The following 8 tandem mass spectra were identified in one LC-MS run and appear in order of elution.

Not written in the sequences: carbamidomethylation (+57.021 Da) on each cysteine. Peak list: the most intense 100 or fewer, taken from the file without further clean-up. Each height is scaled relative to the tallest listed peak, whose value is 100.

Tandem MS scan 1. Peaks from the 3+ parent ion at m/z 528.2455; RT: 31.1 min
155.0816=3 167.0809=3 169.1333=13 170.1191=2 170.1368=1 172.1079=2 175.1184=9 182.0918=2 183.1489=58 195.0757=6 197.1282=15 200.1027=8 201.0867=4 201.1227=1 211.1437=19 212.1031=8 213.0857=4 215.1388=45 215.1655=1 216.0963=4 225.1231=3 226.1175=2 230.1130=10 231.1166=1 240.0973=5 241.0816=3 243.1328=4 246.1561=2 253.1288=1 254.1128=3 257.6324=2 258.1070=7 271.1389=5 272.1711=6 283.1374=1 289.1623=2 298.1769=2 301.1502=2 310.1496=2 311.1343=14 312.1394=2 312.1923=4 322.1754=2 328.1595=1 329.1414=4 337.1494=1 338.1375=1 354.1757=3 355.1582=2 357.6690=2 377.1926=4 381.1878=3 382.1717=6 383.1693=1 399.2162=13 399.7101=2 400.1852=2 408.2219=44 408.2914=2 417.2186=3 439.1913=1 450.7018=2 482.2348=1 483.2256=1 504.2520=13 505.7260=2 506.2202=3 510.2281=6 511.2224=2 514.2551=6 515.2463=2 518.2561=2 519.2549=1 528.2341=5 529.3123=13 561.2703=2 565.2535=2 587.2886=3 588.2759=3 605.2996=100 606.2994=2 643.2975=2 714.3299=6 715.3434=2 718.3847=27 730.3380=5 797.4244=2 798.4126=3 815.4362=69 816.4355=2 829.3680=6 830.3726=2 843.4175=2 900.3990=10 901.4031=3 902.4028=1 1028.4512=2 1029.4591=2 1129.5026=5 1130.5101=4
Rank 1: QEPVTQADAEHMAR (confidence 0.90)
PTMs: none
Bonds covered: 12 of 13
Organism: Cupriavidus metallidurans
Stretches of unproven order: Q1-E2
Matched peaks:
175.12,y1
230.11,a2
231.12,a2 M+1
240.10,b2-H2O
241.08,b2-NH3
246.16,y2
257.63,y4²⁺
258.11,b2
337.15,b3-H2O
338.14,b3-NH3
355.16,b3
357.67,y6²⁺
377.19,y3
450.70,y8²⁺
505.73,y9-H2O²⁺
506.22,y9-NH3²⁺
514.26,y4
565.25,y10²⁺
643.30,y5
714.33,y6
829.37,y7
830.37,y7 M+1
900.40,y8
901.40,y8 M+1
902.40,y8 M+2
1028.45,y9
1029.46,y9 M+1
1129.50,y10
1130.51,y10 M+1

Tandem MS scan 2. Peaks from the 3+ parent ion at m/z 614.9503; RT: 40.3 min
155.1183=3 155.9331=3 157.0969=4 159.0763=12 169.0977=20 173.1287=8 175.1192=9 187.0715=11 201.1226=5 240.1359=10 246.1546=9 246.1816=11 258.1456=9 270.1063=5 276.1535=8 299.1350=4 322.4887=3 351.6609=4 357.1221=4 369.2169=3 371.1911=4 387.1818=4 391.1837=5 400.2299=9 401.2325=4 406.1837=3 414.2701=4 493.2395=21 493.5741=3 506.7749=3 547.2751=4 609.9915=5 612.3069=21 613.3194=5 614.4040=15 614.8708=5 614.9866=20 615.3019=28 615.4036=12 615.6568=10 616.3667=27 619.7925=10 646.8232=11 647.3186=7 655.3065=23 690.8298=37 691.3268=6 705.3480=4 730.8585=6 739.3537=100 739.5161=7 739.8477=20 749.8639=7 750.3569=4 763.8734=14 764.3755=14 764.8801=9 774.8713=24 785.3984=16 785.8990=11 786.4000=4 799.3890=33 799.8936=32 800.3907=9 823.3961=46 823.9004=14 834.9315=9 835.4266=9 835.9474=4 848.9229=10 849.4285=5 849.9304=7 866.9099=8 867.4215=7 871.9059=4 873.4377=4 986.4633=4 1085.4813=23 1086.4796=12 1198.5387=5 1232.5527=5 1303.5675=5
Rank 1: ADGTGVEKPGDYYVDEK (confidence 0.90)
PTMs: none
Bonds covered: 5 of 16
Organism: Cupriavidus metallidurans
Stretches of unproven order: A1-D2, G3-T4, G5-K8, P9-V14, E16-K17
Matched peaks:
159.08,a2
187.07,b2
258.15,y2-H2O
276.15,y2
391.18,y3
749.86,y13²⁺
1085.48,y9
1086.48,y9 M+1

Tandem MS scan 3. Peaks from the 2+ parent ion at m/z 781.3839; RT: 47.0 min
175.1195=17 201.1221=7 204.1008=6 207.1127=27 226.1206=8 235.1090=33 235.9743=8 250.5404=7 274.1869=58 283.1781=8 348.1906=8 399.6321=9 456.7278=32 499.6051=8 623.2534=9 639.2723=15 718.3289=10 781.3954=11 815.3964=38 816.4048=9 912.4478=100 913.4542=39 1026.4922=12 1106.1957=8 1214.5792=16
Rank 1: AYLSTNPPGGASGDVR (confidence 0.90)
PTMs: none
Bonds covered: 7 of 15
Organism: Cupriavidus metallidurans
Stretches of unproven order: A1-Y2, S4-T5, P8-D14
Matched peaks:
175.12,y1
201.12,int. LS
207.11,a2
235.11,b2
274.19,y2
348.19,b3
456.73,y10²⁺
815.40,y9
816.40,y9 M+1
912.45,y10
913.45,y10 M+1
1026.49,y11
1214.58,y13

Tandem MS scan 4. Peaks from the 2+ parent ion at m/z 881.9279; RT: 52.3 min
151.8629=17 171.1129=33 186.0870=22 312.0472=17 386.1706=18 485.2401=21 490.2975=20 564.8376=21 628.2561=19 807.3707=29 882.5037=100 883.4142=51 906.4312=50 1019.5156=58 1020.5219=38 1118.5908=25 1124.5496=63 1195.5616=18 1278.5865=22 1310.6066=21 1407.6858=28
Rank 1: VAGQECVIVCNDATVK (confidence 0.90)
PTMs: only the fixed ones
Bonds covered: 7 of 15
Organism: Cupriavidus metallidurans
Stretches of unproven order: V1-A2, G3-Q4, C10-K16
Matched peaks:
171.11,b2
186.09,int. GQ
386.17,int. AGQE
485.24,b5
807.37,y7
906.43,y8
1019.52,y9
1020.52,y9 M+1
1118.59,y10
1407.69,y12

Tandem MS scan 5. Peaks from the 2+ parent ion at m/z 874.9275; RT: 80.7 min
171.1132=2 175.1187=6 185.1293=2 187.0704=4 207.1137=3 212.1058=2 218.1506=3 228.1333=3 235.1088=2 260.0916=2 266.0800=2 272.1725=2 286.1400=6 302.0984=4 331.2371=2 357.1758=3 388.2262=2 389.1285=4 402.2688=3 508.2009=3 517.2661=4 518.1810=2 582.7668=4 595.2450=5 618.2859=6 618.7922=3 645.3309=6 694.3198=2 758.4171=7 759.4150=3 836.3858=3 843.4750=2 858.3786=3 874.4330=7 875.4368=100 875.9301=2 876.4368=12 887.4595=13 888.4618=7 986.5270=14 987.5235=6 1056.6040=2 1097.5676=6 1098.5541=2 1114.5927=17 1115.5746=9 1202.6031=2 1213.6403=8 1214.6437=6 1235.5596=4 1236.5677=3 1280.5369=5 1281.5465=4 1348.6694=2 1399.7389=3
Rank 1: FSDGEVQVEIQENVR (confidence 0.99)
PTMs: none
Bonds covered: 11 of 14
Organism: Cupriavidus metallidurans
Stretches of unproven order: F1-S2, G4-E5, N13-V14
Matched peaks:
175.12,y1
187.07,int. GE
207.11,a2
228.13,int. VQ
235.11,b2
286.14,int. GEV
302.10,int. DGE
357.18,int. EVQ
388.23,y3
389.13,int. SDGE
517.27,y4
518.18,b5-H2O
645.33,y5
758.42,y6
759.42,y6 M+1
887.46,y7
888.46,y7 M+1
986.53,y8
987.52,y8 M+1
1097.57,y9-NH3
1114.59,y9
1213.64,y10
1214.64,y10 M+1
1399.74,y12

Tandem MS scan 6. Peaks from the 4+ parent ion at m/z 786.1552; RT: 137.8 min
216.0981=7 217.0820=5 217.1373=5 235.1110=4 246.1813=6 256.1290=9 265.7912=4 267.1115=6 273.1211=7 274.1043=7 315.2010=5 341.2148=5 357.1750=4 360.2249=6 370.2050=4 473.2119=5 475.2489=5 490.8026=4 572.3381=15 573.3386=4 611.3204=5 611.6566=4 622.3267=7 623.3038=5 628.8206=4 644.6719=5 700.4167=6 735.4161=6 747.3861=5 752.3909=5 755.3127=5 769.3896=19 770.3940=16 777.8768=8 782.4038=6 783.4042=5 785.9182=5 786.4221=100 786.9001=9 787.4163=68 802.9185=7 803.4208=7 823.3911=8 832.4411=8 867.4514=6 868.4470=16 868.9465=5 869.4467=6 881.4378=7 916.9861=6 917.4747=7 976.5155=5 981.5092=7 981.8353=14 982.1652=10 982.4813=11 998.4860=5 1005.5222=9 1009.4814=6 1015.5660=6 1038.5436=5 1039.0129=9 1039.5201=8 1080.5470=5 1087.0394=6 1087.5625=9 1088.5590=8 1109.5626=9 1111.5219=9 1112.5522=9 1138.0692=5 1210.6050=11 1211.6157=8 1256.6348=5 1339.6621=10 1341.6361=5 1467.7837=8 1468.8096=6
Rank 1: TPGITVRPIIMLDEEHEVNEVFFDNVK (confidence 0.90)
PTMs: none
Bonds covered: 10 of 26
Organism: Cupriavidus metallidurans
Stretches of unproven order: T1-G3, I4-H16, N19-E20, V26-K27
Matched peaks:
246.18,y2
256.13,b3
360.22,y3
475.25,y4
622.33,y5
644.67,b17³⁺
769.39,y6
770.39,y6 M+1
868.45,y7
869.45,y7 M+1
1111.52,y9
1210.61,y10
1211.62,y10 M+1
1339.66,y11

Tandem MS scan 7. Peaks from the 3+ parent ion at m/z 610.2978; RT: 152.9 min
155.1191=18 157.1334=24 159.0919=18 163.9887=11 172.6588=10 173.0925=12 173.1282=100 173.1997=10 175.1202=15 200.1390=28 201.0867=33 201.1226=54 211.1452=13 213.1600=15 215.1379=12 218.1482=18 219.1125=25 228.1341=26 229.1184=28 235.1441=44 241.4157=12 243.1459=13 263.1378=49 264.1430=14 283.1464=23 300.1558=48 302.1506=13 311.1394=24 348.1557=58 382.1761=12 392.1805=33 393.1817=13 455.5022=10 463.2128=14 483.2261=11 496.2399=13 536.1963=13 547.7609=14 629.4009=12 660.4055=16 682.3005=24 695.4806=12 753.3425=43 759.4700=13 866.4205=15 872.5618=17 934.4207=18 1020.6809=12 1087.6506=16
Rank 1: NIASEFMGLIAGEYDAK (confidence 0.90)
PTMs: none
Bonds covered: 6 of 16
Organism: Cupriavidus metallidurans
Stretches of unproven order: N1-I2, A3-L9, G12-E13, Y14-D15, A16-K17
Matched peaks:
200.14,a2
201.12,y2-NH3
218.15,y2
228.13,b2
302.15,int. MGL
496.24,y4
682.30,y6
753.34,y7
866.42,y8

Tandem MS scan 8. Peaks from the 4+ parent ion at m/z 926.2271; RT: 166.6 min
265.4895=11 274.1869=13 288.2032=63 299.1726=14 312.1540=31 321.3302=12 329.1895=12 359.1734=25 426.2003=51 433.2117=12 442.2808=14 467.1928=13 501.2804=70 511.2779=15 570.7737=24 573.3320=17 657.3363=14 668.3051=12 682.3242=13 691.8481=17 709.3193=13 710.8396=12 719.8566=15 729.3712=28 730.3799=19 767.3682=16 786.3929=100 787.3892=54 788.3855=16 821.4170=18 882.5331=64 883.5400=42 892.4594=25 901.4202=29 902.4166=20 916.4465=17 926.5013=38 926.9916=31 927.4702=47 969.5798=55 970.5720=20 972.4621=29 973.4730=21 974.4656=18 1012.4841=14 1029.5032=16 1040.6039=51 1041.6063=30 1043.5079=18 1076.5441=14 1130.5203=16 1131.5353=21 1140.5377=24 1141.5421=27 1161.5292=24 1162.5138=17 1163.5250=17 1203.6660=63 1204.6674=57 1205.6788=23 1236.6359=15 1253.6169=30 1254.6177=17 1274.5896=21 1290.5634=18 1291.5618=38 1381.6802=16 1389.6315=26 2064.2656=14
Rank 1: VLTM(+15.99)DLHADQIQGFFDIPVDNIYASPVLLGDLR (confidence 0.90)
PTMs: oxidation on M4
Bonds covered: 12 of 32
Organism: Cupriavidus metallidurans
Stretches of unproven order: V1-D9, F14-P18, V19-I22, P26-L28, L29-D31, L32-R33
Matched peaks:
288.20,y2
299.17,int. IQG
312.15,int. PVD
426.20,int. PVDN
467.19,int. GFFD
570.77,b10²⁺
573.33,y5
682.32,b12-H2O²⁺
710.84,b13-H2O²⁺
719.86,b13²⁺
882.53,y8
883.54,y8 M+1
969.58,y9
972.46,b17-NH3²⁺
1012.48,b9
1029.50,b18²⁺
1040.60,y10
1041.61,y10 M+1
1076.54,b10-CH4SO
1140.54,b10
1141.54,b10 M+1
1203.67,y11
1204.67,y11 M+1
1205.68,y11 M+2
1253.62,b11
1254.62,b11 M+1
1381.68,b12
Further peaks fit a co-eluting peptide: NMITGAAQMDGAILVCSAADGPMPQTR, charge 3, m/z 926.10; its peaks: b3 359.17, y4 501.28, y6 729.37, y7 786.39, y8 901.42, y11 1130.52, b13 1274.59, y12 1290.56, y13 1389.63

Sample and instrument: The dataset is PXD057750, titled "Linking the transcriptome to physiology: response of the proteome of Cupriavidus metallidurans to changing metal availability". This sample is of Cupriavidus metallidurans CH34 origin. Sample details: medium: Tris-buffered mineral salt medium with sodium gluconate. Digestion enzyme: trypsin. Fragmentation was carried out by HCD, with Orbitrap Exploris 480 as the instrument.